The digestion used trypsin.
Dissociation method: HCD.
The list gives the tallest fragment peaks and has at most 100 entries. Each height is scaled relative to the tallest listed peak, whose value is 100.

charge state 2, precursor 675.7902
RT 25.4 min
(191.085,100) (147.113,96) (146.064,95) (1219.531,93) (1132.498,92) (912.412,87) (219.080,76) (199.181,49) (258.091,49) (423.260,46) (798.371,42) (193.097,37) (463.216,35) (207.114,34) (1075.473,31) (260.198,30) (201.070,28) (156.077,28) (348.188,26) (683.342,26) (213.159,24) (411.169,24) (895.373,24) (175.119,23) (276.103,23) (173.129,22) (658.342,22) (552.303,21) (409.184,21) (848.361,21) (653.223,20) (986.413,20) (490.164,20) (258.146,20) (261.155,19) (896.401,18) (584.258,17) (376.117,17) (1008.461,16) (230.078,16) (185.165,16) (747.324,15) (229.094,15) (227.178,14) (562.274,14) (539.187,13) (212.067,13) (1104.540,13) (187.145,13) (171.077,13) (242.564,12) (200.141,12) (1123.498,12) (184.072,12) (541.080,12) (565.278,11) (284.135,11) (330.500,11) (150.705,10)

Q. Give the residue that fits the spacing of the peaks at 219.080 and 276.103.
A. Gap of 57.023 observed, consistent with residue mass 57.021 for glycine (G).

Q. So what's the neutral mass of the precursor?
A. 1349.566 Da = 2 × (m/z − 1.00728).

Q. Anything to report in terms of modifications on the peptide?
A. Modifications to report: none.

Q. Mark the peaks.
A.
m/z 147.113: y1
m/z 191.085: a2
m/z 201.070: b2-H2O
m/z 219.080: b2
m/z 230.078: internal ND
m/z 258.091: b3-H2O
m/z 260.198: y2
m/z 276.103: b3
m/z 376.117: internal DME
m/z 423.260: y3
m/z 490.164: internal NDME
m/z 552.303: y4
m/z 683.342: y5
m/z 798.371: y6
m/z 912.412: y7
m/z 1075.473: y8
m/z 1132.498: y9
m/z 1219.531: y10

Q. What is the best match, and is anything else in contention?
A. MSGYNDMEYIK
Assignment confidence: 99%

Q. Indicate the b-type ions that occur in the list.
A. b2 and b3.

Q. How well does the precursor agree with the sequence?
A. The error is +2.0 ppm relative to the theoretical m/z of 675.7889.

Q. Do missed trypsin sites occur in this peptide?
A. None.